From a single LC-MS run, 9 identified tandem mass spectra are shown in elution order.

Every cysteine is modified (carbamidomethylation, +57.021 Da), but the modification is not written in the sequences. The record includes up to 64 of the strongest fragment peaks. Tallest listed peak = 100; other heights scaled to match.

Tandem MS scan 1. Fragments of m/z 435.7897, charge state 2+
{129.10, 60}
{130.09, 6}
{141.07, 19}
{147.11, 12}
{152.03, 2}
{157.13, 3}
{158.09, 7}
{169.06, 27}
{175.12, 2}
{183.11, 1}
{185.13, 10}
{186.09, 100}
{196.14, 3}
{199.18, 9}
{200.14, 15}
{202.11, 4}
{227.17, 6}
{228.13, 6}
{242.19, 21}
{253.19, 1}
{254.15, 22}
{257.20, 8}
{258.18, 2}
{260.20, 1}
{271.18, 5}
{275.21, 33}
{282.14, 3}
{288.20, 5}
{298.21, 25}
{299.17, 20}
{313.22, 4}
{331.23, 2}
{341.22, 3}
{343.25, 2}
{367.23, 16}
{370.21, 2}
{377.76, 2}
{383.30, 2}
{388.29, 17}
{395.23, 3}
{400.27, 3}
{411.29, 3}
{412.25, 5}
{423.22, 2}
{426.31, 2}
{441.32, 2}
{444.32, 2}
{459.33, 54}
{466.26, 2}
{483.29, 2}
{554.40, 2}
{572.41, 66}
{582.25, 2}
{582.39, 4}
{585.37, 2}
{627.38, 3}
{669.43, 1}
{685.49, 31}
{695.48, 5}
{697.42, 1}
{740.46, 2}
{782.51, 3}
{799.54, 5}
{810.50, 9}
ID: ANIIALKK, confident
Formula: C40H75N11O10
Monoisotopic mass: 869.5698 Da
Fragment assignments: 129.10 [y1-H2O] | 130.09 [y1-NH3] | 147.11 [y1] | 157.13 [internal IA-CO] | 158.09 [a2] | 169.06 [b2-NH3] | 185.13 [internal IA] | 186.09 [b2] | 199.18 [internal II-CO] | 200.14 [internal NI-CO] | 227.17 [internal II] | 228.13 [internal NI] | 242.19 [internal LK] | 257.20 [y2-H2O] | 258.18 [y2-NH3] | 271.18 [a3] | 275.21 [y2] | 282.14 [b3-NH3] | 298.21 [internal IIA] | 299.17 [b3] | 313.22 [internal ALK] | 341.22 [internal NII] | 343.25 [y6^2] | 388.29 [y3] | 395.23 [b4-NH3] | 400.27 [y7^2] | 411.29 [internal IIAL] | 412.25 [b4] | 426.31 [internal IALK] | 441.32 [y4-H2O] | 459.33 [y4] | 466.26 [b5-NH3] | 483.29 [b5] | 572.41 [y5] | 685.49 [y6] | 782.51 [y7-NH3] | 799.54 [y7]

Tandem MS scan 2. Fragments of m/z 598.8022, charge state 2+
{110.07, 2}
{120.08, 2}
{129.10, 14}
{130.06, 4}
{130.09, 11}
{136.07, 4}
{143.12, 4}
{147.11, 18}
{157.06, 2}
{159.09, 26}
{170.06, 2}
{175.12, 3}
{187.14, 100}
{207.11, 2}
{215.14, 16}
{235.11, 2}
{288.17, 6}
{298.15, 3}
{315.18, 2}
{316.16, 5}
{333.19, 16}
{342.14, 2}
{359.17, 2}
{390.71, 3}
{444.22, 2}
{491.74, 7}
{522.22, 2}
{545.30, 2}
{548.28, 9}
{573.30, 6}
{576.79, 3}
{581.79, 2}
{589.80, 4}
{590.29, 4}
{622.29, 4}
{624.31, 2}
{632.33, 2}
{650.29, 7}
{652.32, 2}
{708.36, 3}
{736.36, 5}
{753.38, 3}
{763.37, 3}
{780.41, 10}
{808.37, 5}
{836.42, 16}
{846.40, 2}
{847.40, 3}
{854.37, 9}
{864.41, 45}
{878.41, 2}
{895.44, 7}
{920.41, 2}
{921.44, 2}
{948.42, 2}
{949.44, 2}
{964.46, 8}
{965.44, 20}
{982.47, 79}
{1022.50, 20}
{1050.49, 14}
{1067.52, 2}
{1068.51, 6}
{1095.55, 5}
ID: TLSDRYQWK, confident
Formula: C54H81N15O16
Monoisotopic mass: 1195.5986 Da
Fragment assignments: 129.10 [y1-H2O] | 130.09 [y1-NH3] | 136.07 [imm(Y)] | 147.11 [y1] | 159.09 [imm(W)] | 187.14 [a2] | 215.14 [b2] | 315.18 [y2-H2O] | 316.16 [y2-NH3] | 333.19 [y2] | 359.17 [internal SDR] | 390.71 [y5^2] | 444.22 [y3-NH3] | 491.74 [y7^2] | 522.22 [internal SDRY] | 545.30 [a5] | 548.28 [y8^2] | 573.30 [b5] | 589.80 [parent-H2O^2] | 590.29 [parent-NH3^2] | 624.31 [y4] | 708.36 [a6] | 736.36 [b6] | 780.41 [y5] | 836.42 [a7] | 846.40 [b7-H2O] | 864.41 [b7] | 878.41 [y6-NH3] | 895.44 [y6] | 964.46 [y7-H2O] | 965.44 [y7-NH3] | 982.47 [y7] | 1022.50 [a8] | 1050.49 [b8] | 1095.55 [y8]

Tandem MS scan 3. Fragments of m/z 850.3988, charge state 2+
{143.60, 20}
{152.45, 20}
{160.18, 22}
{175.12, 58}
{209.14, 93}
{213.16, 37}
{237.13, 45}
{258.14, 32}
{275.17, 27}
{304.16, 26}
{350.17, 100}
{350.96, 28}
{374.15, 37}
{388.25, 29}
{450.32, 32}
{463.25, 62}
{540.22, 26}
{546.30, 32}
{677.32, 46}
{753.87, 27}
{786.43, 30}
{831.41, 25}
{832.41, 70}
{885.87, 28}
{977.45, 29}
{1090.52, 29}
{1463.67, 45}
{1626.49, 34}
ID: HVNCVLYHPFEER, confident
Formula: C76H110N22O21S
Monoisotopic mass: 1698.7937 Da
Fragment assignments: 175.12 [y1] | 209.14 [a2] | 237.13 [b2] | 304.16 [y2] | 374.15 [internal VNC] | 677.32 [y5] | 977.45 [y7] | 1090.52 [y8] | 1463.67 [y11]

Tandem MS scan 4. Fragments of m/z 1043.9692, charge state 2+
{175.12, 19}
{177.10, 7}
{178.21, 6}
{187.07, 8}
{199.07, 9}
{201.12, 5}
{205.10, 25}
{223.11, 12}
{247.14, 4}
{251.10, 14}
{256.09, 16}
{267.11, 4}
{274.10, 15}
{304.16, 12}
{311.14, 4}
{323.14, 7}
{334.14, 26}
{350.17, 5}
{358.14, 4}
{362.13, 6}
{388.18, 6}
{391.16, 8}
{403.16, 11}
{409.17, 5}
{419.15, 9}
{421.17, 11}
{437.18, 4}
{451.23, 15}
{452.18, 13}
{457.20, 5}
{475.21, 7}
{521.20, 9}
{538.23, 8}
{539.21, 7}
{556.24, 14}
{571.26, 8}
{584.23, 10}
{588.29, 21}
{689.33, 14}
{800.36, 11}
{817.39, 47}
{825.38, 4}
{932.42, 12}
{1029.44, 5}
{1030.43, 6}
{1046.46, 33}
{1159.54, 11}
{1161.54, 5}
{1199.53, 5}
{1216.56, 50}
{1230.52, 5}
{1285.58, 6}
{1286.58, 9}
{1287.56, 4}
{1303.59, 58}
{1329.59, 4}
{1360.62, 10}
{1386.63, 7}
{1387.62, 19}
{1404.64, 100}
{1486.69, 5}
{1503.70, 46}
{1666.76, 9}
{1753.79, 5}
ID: FGESYVTSGINDQTHFER, confident
Formula: C91H131N25O32
Monoisotopic mass: 2085.9392 Da
Fragment assignments: 175.12 [y1] | 177.10 [a2] | 187.07 [internal GE] | 201.12 [internal VT] | 205.10 [b2] | 223.11 [internal SY-CO] | 251.10 [internal SY] | 256.09 [internal GES-H2O] | 274.10 [internal GES] | 304.16 [y2] | 334.14 [b3] | 350.17 [internal SYV] | 358.14 [internal NDQ] | 403.16 [b4-H2O] | 421.17 [b4] | 451.23 [y3] | 556.24 [a5] | 571.26 [y4-NH3] | 584.23 [b5] | 588.29 [y4] | 689.33 [y5] | 800.36 [y6-NH3] | 817.39 [y6] | 932.42 [y7] | 1046.46 [y8] | 1159.54 [y9] | 1199.53 [y10-NH3] | 1216.56 [y10] | 1285.58 [y11-H2O] | 1286.58 [y11-H2O 13C] | 1303.59 [y11] | 1386.63 [y12-H2O] | 1387.62 [y12-NH3] | 1404.64 [y12] | 1486.69 [y13-NH3] | 1503.70 [y13] | 1666.76 [y14] | 1753.79 [y15]

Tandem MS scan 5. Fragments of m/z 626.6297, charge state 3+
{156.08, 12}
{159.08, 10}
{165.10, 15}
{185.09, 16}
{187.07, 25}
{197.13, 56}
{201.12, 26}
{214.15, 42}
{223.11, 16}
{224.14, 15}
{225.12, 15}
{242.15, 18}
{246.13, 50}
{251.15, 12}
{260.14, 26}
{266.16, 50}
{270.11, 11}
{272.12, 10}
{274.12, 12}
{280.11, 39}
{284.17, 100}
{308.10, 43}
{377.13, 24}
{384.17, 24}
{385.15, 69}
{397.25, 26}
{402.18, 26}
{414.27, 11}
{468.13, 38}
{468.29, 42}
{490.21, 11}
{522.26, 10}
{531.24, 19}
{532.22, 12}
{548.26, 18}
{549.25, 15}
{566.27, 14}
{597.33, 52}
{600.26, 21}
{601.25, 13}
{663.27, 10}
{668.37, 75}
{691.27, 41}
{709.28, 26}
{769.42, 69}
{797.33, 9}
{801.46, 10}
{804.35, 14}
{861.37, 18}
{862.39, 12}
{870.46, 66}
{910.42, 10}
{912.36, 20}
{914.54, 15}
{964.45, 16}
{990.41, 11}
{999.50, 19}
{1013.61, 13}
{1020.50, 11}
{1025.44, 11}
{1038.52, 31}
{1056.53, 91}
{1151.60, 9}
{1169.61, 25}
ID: QLCFCIGETTAEALHK, confident
Formula: C80H128N22O26S2
Monoisotopic mass: 1876.8812 Da
Fragment assignments: 159.08 [internal GE-CO] | 187.07 [internal GE] | 214.15 [a2] | 224.14 [b2-H2O] | 225.12 [b2-NH3] | 242.15 [b2] | 246.13 [internal LC-CO] | 251.15 [internal LH] | 266.16 [y2-H2O] | 272.12 [internal AEA] | 274.12 [internal LC] | 280.11 [internal CF-CO] | 284.17 [y2] | 308.10 [internal CF] | 384.17 [b3-H2O] | 385.15 [b3-NH3] | 397.25 [y3] | 402.18 [b3] | 468.13 [internal CFC] | 468.29 [y4] | 531.24 [b4-H2O] | 532.22 [b4-NH3] | 549.25 [b4] | 597.33 [y5] | 668.37 [y6] | 691.27 [b5-H2O] | 709.28 [b5] | 769.42 [y7] | 804.35 [b6-H2O] | 861.37 [b7-H2O] | 870.46 [y8] | 990.41 [b8-H2O] | 999.50 [y9] | 1038.52 [y10-H2O] | 1056.53 [y10] | 1151.60 [y11-H2O] | 1169.61 [y11]

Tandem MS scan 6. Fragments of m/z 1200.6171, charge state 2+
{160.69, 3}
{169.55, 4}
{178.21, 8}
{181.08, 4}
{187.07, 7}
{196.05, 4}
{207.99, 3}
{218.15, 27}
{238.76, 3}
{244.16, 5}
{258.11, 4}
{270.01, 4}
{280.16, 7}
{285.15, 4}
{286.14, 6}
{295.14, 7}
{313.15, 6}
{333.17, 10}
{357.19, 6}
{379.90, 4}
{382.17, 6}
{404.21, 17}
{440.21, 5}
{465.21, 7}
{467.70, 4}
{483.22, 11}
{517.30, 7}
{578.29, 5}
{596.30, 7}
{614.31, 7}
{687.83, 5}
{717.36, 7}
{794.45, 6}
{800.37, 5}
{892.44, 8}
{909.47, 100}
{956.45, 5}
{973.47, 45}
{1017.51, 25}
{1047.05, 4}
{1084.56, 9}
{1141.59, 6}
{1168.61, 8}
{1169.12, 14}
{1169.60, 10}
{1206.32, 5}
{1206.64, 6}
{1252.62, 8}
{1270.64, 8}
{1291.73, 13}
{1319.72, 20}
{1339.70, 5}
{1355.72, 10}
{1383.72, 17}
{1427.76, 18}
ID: RAEAGM[+15.9949]IIDPVTLPTNSTIADAK, probable
Formula: C102H174N28O36S
Monoisotopic mass: 2399.2366 Da
Fragment assignments: 218.15 [y2] | 258.11 [internal EAG] | 295.14 [internal PTN-H2O] | 313.15 [internal PTN] | 333.17 [y3] | 357.19 [b3] | 404.21 [y4] | 517.30 [y5] | 614.31 [internal PTNSTI] | 794.45 [b8-CH4SO] | 909.47 [b9-CH4SO] | 956.45 [b9-NH3] | 973.47 [b9] | 1017.51 [y10] | 1141.59 [a11] | 1168.61 [parent-CH4SO^2] | 1169.12 [parent-CH4SO^2 13C] | 1169.60 [b11] | 1206.64 [b12-CH4SO] | 1252.62 [b12-H2O] | 1270.64 [b12] | 1319.72 [b13-CH4SO] | 1355.72 [a13] | 1383.72 [b13] | 1427.76 [y14]

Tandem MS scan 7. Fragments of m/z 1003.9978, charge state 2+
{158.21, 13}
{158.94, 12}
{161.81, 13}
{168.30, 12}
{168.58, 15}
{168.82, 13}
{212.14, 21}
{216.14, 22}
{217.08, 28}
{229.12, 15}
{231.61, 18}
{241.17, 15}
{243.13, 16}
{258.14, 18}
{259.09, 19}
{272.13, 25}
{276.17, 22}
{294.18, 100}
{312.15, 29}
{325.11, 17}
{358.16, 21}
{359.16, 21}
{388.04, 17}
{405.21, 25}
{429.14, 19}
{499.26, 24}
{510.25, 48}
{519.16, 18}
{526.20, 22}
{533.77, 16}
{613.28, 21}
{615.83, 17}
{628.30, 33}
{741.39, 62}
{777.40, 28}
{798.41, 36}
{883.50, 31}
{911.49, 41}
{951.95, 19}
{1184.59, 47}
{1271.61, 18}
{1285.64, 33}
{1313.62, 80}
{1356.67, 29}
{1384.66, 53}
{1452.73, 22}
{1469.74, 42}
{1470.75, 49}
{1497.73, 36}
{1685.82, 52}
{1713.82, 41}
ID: RDLNELGLGSEEALSEFK, confident
Formula: C86H139N23O32
Monoisotopic mass: 2005.9956 Da
Fragment assignments: 217.08 [internal SE] | 229.12 [internal DL] | 243.13 [internal EL] | 258.14 [internal LGS] | 259.09 [internal EE] | 272.13 [b2] | 276.17 [y2-H2O] | 294.18 [y2] | 405.21 [y3-H2O] | 499.26 [b4] | 510.25 [y4] | 628.30 [b5] | 741.39 [b6] | 798.41 [b7] | 883.50 [a8] | 911.49 [b8] | 1184.59 [b11] | 1285.64 [a12] | 1313.62 [b12] | 1356.67 [a13] | 1384.66 [b13] | 1469.74 [a14] | 1470.75 [a14 13C] | 1497.73 [b14] | 1685.82 [a16] | 1713.82 [b16]

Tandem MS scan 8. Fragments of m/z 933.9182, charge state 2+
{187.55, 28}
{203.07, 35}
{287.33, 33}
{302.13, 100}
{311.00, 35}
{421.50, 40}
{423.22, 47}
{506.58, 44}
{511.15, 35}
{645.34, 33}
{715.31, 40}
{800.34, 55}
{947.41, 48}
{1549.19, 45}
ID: SDVLYNDIFFDDFEK, probable
Formula: C87H119N17O29
Monoisotopic mass: 1865.8360 Da
Fragment assignments: 203.07 [b2] | 302.13 [b3] | 423.22 [y3] | 800.34 [y6] | 947.41 [y7]

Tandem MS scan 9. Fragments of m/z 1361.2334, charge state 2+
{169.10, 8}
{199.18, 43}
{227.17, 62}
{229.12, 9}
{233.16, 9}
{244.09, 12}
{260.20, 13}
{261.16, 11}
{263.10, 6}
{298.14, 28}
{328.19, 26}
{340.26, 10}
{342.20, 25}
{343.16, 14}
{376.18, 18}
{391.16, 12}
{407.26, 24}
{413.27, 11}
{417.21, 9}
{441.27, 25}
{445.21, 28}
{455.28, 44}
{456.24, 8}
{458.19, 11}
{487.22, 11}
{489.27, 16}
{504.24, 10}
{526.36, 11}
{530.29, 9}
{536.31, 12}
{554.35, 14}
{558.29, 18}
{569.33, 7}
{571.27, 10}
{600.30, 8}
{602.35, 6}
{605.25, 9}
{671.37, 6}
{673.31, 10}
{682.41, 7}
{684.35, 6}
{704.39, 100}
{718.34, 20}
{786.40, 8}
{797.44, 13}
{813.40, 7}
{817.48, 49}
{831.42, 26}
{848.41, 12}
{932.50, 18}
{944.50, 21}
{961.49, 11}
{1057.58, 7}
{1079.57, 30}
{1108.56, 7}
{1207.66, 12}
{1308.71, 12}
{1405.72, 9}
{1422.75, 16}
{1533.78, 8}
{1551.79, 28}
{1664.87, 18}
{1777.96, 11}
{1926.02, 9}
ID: LLLDVQDFLIENTKFDLPAEFLK, confident
Formula: C129H201N27O37
Monoisotopic mass: 2720.4677 Da
Fragment assignments: 169.10 [internal PA] | 199.18 [a2] | 227.17 [b2] | 229.12 [internal LD] | 233.16 [internal FL-CO] | 244.09 [internal QD] | 260.20 [y2] | 261.16 [internal FL] | 263.10 [internal DF] | 298.14 [internal PAE] | 328.19 [internal LDV] | 340.26 [b3] | 342.20 [internal LLD] | 343.16 [internal DVQ] | 376.18 [internal DFL] | 391.16 [internal QDF] | 407.26 [y3] | 441.27 [internal LLDV] | 445.21 [internal PAEF] | 455.28 [b4] | 456.24 [internal LDVQ] | 458.19 [internal DVQD] | 489.27 [internal DFLI] | 504.24 [internal QDFL] | 526.36 [a5] | 536.31 [y4] | 554.35 [b5] | 558.29 [internal PAEFL] | 682.41 [b6] | 704.39 [y6] | 797.44 [b7] | 817.48 [y7] | 932.50 [y8] | 944.50 [b8] | 1057.58 [b9] | 1079.57 [y9] | 1207.66 [y10] | 1308.71 [y11] | 1405.72 [y12-NH3] | 1422.75 [y12] | 1533.78 [y13-H2O] | 1551.79 [y13] | 1664.87 [y14] | 1777.96 [y15]

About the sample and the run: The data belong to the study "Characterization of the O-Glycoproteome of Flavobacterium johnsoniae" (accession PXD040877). Species sampled: Flavobacterium johnsoniae UW101. Proteins were proteolysed with trypsin. Recorded on Orbitrap Fusion Lumos.